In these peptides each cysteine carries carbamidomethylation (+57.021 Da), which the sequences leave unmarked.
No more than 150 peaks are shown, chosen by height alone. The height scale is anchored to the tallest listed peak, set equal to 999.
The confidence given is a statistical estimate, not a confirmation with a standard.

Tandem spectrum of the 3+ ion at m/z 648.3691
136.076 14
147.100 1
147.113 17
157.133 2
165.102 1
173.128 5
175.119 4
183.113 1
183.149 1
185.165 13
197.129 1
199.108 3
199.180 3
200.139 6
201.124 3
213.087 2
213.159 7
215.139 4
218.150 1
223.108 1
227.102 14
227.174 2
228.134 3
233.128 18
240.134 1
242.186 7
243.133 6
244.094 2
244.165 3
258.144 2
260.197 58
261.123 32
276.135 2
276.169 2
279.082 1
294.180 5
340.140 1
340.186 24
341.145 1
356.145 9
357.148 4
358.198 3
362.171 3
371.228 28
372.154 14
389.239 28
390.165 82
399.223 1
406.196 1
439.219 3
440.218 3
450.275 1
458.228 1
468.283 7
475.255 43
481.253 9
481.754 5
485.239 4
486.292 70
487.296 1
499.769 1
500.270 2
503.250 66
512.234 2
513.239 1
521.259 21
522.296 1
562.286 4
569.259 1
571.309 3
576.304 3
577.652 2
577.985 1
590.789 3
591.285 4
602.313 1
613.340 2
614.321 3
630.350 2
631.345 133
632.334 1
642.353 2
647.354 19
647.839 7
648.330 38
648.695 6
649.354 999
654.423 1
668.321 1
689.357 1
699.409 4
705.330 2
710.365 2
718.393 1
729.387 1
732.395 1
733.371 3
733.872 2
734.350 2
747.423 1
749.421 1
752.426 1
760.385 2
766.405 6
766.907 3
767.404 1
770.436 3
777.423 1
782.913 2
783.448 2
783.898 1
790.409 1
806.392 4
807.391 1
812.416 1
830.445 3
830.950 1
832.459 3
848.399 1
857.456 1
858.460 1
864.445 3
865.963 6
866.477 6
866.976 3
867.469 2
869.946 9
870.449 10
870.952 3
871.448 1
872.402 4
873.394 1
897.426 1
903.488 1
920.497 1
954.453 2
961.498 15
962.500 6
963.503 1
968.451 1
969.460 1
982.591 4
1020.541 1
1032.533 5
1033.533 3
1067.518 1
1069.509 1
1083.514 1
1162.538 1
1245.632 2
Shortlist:
  LVAKLEEKAPDQVEVFK	fairly high
PTMs: none
Calculated mass: 1942.0775 Da
Error: +4.1 ppm
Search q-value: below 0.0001
Source protein: Translationally-controlled tumor protein homolog (100118434, A0A7M7H9E7)
Residues: 97-113
Peak labels:
147.113: y1
294.180: y2
197.129: y3(2+)
522.296: y4
749.421: y6
864.445: y7
961.498: y8
481.253: y8(2+)
1032.533: y9
766.405: y13(2+)
830.445: y14(2+)
865.963: y15(2+)
577.652: y15(3+)
213.159: b2
654.423: b6
982.591: b9
276.169: y2-18
732.395: y6-17
857.456: y15-17(2+)
185.165: a2
481.754: y8(2+) iso1
577.985: y15(3+) iso1
766.907: y13(2+) iso1
767.404: y13(2+) iso2
830.950: y14(2+) iso1
962.500: y8 iso1
963.503: y8 iso2
1033.533: y9 iso1

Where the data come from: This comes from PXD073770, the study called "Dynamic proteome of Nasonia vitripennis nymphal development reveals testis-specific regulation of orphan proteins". Sample species: Nasonia vitripennis. Proteins were cut into peptides with trypsin. MS/MS acquired on Q Exactive HF.